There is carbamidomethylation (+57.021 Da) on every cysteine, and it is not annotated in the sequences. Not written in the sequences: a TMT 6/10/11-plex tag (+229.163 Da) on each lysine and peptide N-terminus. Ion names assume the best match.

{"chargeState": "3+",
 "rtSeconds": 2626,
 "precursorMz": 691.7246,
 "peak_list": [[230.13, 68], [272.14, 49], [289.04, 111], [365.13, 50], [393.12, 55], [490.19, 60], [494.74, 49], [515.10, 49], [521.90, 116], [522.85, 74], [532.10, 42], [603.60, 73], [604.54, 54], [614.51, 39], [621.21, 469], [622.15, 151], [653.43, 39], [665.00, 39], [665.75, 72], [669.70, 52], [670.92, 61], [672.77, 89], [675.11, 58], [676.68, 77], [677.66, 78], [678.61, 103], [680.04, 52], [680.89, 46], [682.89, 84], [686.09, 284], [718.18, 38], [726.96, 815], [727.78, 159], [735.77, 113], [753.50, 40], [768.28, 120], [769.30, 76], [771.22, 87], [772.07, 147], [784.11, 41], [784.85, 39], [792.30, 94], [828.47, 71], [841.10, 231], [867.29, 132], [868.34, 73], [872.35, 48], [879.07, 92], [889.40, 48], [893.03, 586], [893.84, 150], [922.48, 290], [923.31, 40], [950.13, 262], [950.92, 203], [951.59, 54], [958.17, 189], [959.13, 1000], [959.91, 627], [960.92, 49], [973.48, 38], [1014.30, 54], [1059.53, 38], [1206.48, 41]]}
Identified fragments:
  289.04 y_2
  532.10 y_4
  889.40 y_5
  494.74 y_6(2+)
  1059.53 y_7
  1206.48 y_8
  653.43 y_9(2+)
  726.96 y_10(2+)
  841.10 y_12(2+)
  393.12 b_1
  621.21 b_3
  768.28 b_4
  867.29 b_5
  1014.30 b_6
  771.22 b_9(2+)
  828.47 b_10(2+)
  893.03 b_11(2+)
  950.13 b_12(2+)
  515.10 y_4-NH3
  872.35 y_5-NH3
  365.13 a_1
  622.15 b_3 isotope
  769.30 b_4 isotope
  868.34 b_5 isotope
Matches:
1) YLDFVFAVKNENR, 99%
Calculated mass: 2072.1461 Da; Matched intensity: 42%; Backbone bonds with an ion: 11 of 12; From protein: Lysosome-associated membrane glycoprotein 2 (LAMP2, P13473); Species: Homo sapiens; Order not shown by the fragments: L2-D3

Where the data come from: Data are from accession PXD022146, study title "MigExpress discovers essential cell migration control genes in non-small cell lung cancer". The analysed material came from Homo sapiens. Experimental condition: material: cultured cells (cell lysate); medium: RPMI with 10% FBS. The digesting enzyme was trypsin. Measured on Orbitrap Fusion Lumos (CID). MS2 resolution: low (0.5 m/z tolerance).